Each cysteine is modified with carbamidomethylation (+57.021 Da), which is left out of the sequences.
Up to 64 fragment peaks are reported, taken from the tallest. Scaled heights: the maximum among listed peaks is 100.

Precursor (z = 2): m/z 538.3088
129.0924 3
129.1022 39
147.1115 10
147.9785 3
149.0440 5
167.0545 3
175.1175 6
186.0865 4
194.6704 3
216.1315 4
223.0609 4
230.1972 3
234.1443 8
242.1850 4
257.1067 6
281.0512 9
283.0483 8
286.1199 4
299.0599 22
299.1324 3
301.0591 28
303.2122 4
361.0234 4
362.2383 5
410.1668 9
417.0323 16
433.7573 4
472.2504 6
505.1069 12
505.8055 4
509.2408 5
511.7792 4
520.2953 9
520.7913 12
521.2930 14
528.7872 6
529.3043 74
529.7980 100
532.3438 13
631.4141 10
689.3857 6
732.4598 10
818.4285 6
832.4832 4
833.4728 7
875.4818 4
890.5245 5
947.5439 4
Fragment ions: 147.1115: y1 | 234.1443: y2 | 362.2383: y3 | 532.3438: y5 | 631.4141: y6 | 732.4598: y7 | 890.5245: y9 | 947.5439: y10 | 186.0865: b2 | 129.1022: y1-H2O | 216.1315: y2-H2O | 529.3043: precursor-H2O++ | 529.7980: precursor-NH3++ | 242.1850: int LK
Top hit: QGSATVGLKSK (near certain)
Mods: none | Elemental formula: C45H82N14O16 | Precursor error: -0.3 ppm | Bonds covered: 8 of 10 | Protein match: Proteasome subunit alpha type-1 (PSMA1, P25786) | Order taken from the database: S3-A4, G7-L8

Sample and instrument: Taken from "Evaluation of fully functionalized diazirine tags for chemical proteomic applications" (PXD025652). Organism: Homo sapiens. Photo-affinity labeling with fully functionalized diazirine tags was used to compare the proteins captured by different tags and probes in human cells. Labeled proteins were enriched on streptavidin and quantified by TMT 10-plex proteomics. Protein cleavage by trypsin. The fragmentation method was HCD, and the measurements were made on Orbitrap Fusion Lumos.